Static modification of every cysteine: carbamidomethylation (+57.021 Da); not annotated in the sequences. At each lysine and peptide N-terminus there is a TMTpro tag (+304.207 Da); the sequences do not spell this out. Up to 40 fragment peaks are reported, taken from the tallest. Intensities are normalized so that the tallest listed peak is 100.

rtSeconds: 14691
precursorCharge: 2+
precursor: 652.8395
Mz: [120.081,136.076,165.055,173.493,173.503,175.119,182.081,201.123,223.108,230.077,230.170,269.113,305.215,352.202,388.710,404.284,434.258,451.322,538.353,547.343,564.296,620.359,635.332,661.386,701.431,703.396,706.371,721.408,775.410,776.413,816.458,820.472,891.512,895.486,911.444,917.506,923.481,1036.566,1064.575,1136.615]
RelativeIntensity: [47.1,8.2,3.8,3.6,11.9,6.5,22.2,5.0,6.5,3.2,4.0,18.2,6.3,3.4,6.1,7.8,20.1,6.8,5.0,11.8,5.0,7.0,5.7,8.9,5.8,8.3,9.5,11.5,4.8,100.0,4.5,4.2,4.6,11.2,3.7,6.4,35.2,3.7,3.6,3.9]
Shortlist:
1. ELNDFISY: secure, 99%
Calculated monoisotopic mass: 1303.6621 Da
Intensity explained: 66%
Bond coverage: 7 of 7
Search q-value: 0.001
Species: Mus musculus
Measured neutral mass: 1303.664 Da
Peptide ends: one end was not made by the enzyme
Order not fixed by the main ion series: none
Assigned peaks: 182.08 = y1 | 269.11 = y2 | 434.26 = b1 | 547.34 = b2 | 661.39 = b3 | 776.41 = b4 | 923.48 = b5 | 1036.57 = b6 | 895.49 = a5 | 201.12 = internal IS | 230.08 = internal ND | 120.08 = F immonium | 136.08 = Y immonium | 305.22 = whole tag

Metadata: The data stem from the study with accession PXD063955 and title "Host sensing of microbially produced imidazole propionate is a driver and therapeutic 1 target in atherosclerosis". Sampled organism(s): Mus musculus. Peptides were produced with trypsin as the protease. Fragmentation was carried out by HCD, with Orbitrap Fusion as the instrument.